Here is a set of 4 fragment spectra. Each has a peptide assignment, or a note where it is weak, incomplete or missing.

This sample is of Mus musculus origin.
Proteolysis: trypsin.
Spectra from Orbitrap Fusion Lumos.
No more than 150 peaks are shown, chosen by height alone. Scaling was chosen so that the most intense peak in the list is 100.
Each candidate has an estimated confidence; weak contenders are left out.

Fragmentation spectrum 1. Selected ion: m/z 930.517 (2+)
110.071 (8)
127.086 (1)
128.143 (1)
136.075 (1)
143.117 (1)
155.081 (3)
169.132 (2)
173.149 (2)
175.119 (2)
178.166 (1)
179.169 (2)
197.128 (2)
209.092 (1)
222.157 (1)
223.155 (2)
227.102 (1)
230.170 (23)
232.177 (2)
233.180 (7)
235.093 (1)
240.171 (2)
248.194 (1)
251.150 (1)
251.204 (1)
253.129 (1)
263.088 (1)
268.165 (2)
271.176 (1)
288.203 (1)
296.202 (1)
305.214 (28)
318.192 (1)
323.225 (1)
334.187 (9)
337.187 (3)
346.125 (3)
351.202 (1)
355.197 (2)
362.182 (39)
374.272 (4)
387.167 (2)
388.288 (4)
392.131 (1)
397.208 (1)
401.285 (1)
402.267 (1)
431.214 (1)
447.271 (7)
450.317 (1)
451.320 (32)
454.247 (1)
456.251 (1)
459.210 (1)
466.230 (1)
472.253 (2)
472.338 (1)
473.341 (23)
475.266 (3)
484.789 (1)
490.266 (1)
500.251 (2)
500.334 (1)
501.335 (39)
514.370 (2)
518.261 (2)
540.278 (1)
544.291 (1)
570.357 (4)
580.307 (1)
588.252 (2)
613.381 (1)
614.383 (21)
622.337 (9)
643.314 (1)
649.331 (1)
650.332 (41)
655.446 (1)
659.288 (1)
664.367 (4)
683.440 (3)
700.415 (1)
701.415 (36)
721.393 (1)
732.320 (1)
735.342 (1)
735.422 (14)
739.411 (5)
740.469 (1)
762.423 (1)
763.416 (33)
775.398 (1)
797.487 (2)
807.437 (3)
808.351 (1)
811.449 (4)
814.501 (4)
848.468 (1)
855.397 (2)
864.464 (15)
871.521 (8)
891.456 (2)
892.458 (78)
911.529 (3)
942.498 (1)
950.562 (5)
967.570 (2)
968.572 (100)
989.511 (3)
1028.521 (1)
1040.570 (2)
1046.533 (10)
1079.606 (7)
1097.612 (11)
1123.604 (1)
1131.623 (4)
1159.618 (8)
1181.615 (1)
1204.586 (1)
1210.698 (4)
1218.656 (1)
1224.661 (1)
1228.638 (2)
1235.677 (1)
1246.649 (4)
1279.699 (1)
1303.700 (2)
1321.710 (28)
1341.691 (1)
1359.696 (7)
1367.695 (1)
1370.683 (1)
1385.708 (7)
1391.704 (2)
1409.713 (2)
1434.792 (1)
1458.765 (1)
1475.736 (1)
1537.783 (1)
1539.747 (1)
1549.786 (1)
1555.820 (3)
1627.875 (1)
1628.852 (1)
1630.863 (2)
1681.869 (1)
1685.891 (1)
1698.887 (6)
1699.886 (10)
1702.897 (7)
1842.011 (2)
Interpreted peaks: 127.086 is int(PG-CO), 128.143 is reporter, 136.075 is imm Y, 155.081 is int(PG), 209.092 is int(EP-H2O), 227.102 is int(EP), 235.093 is int(C[+45.9877]L-CO), 263.088 is int(C[+45.9877]L), 268.165 is int(PGI), 305.214 is intact tag, 355.197 is int(PGIS), 374.272 is a1, 392.131 is int(C[+45.9877]LE), 397.208 is int(LEPG), 402.267 is b1, 451.320 is y1, 473.341 is a2, 484.789 is y6++, 501.335 is b2, 518.261 is int(PGISY), 614.383 is y2, 622.337 is a3, 650.332 is b3, 701.415 is y3, 735.422 is a4, 763.416 is b4, 814.501 is y4, 864.464 is a5, 871.521 is y5, 892.458 is b5, 950.562 is y6-H2O, 968.572 is y6, 989.511 is b6, 1028.521 is b7-H2O, 1046.533 is b7, 1079.606 is y7-H2O, 1097.612 is y7, 1131.623 is a8, 1159.618 is b8, 1210.698 is y8, 1218.656 is a9, 1228.638 is b9-H2O, 1246.649 is b9, 1341.691 is y9-H2O, 1359.696 is y9, 1391.704 is b10-H2O, 1409.713 is b10, 1458.765 is y10
Likeliest peptide: [+304.2071]-PVC[+45.9877]LEPGISYK[+304.2071] - fairly confident
Protein match: Laminin subunit beta-2 (Lamb2, Q61292); Species: Mus musculus

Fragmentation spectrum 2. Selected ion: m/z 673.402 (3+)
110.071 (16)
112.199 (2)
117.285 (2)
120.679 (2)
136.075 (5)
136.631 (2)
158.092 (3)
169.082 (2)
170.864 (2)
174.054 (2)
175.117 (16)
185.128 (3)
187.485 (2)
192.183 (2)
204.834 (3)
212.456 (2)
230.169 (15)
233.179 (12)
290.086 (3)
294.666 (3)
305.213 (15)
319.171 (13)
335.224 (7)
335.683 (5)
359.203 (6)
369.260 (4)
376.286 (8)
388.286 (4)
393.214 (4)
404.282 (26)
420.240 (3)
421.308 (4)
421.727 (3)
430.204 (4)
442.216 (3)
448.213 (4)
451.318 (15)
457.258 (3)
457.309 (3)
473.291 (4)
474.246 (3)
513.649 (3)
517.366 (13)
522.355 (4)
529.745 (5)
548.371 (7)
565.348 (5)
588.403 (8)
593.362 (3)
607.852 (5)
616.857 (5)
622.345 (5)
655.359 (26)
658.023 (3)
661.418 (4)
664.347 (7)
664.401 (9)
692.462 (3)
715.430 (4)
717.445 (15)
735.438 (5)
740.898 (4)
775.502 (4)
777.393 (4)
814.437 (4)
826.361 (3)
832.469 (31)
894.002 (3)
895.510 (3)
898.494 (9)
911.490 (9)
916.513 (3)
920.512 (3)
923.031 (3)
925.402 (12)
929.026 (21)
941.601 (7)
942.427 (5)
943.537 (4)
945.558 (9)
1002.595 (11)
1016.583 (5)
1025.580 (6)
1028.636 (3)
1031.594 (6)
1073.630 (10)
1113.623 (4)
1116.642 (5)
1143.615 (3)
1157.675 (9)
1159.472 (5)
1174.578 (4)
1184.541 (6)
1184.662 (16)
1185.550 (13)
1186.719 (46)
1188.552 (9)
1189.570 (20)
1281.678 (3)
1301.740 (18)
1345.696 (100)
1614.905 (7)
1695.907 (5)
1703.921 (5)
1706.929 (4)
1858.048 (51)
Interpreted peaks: 158.092 is y1-NH3, 175.117 is y1, 305.213 is intact tag, 359.203 is y3, 376.286 is a1, 404.282 is b1, 473.291 is y6++, 517.366 is b2, 588.403 is b3, 717.445 is b4, 832.469 is b5, 945.558 is b6, 1002.595 is y7, 1016.583 is b7, 1186.719 is y9, 1301.740 is y10, 1614.905 is y13
Likeliest peptide: [+304.2071]-VLAEN[+0.9840]LAGPGK[+304.2071]PSR - confident
Modifications: a TMTpro tag on the N-terminus, deamidation on N5 and a TMTpro tag on K11; Cleavages seen: 10 of 13; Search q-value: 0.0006; Protein match: Titin (Ttn, A2ASS6); Species: Mus musculus

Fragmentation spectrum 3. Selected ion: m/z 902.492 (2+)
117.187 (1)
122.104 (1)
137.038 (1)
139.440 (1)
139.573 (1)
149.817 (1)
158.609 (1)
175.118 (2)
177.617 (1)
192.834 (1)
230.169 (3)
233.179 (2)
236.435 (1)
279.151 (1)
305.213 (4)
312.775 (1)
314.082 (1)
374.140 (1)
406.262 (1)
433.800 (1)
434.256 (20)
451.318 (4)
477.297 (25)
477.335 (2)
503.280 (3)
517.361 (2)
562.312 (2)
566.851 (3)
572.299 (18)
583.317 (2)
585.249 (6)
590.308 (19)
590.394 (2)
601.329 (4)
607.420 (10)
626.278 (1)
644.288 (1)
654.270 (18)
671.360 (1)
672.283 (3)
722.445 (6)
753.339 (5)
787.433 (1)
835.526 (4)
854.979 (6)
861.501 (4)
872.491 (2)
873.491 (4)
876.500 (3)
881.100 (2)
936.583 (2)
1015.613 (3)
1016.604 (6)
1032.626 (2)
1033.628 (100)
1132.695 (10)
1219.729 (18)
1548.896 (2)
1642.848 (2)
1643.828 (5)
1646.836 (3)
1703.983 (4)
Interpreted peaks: 305.213 is intact tag, 406.262 is a1, 434.256 is b1, 451.318 is y1, 566.851 is y7++, 583.317 is int(PTLDR), 590.394 is y2-NH3, 607.420 is y2, 722.445 is y3, 835.526 is y4, 936.583 is y5, 1015.613 is y6-H2O, 1016.604 is y6-NH3, 1033.628 is y6, 1132.695 is y7, 1219.729 is y8
Likeliest peptide: [+304.2071]-EC[+45.9877]SVPTLDRK[+304.2071] selected as M+2 - fairly confident
Protein match: Complement factor H (Cfh, P06909); Species: Mus musculus

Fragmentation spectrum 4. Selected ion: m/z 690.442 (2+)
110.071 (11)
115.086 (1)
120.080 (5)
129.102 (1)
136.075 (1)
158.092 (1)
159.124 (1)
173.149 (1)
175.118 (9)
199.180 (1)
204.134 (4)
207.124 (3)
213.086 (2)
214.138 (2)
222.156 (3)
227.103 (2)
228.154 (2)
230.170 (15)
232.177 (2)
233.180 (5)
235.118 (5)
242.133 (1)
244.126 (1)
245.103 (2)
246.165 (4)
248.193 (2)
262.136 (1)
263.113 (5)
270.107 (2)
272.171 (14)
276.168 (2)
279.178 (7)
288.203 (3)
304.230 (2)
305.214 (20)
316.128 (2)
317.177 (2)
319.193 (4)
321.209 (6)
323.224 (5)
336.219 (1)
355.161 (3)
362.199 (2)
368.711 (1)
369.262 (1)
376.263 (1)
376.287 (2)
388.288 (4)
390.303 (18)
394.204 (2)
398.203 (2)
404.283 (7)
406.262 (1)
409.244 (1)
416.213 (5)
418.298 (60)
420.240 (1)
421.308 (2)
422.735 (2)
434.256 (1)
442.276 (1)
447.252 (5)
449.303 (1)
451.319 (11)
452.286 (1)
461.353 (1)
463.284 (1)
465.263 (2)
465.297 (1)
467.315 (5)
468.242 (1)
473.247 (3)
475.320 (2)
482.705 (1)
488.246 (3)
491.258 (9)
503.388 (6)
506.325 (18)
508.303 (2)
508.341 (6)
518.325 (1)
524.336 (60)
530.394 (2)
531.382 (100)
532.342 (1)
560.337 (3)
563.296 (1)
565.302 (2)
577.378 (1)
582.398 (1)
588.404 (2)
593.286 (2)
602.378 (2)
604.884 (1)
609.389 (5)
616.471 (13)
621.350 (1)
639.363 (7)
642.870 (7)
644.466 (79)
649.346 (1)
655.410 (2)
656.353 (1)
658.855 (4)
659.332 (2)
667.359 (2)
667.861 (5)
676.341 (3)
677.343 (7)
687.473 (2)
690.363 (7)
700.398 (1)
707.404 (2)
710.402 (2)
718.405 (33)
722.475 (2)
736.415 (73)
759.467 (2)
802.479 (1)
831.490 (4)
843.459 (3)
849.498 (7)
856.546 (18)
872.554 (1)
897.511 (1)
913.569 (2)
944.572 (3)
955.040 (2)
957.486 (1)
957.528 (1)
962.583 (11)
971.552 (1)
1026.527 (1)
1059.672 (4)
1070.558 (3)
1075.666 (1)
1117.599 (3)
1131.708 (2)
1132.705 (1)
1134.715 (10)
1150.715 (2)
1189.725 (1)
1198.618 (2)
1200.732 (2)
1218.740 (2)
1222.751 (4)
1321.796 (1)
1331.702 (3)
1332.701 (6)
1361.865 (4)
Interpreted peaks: no assignments
Likeliest peptide: none found